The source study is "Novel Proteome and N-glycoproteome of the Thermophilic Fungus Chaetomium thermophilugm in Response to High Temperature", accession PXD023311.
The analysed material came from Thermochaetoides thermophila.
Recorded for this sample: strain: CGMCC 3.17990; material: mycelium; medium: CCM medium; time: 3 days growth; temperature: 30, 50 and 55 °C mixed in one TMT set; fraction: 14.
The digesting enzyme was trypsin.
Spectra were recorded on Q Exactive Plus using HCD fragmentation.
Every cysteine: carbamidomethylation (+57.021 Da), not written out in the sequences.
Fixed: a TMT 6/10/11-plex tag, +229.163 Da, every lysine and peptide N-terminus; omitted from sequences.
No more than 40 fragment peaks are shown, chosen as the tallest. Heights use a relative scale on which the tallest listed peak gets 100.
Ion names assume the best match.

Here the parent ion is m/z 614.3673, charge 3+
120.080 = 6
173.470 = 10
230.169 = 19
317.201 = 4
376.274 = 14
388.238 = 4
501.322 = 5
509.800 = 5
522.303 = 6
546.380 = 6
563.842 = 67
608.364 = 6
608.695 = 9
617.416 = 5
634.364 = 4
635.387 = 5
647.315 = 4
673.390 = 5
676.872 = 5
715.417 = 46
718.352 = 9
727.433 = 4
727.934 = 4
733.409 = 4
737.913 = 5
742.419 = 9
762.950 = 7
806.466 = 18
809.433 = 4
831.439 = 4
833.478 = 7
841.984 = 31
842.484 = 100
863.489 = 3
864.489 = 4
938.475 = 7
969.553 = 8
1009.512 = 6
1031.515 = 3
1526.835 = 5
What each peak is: -
Match: unassigned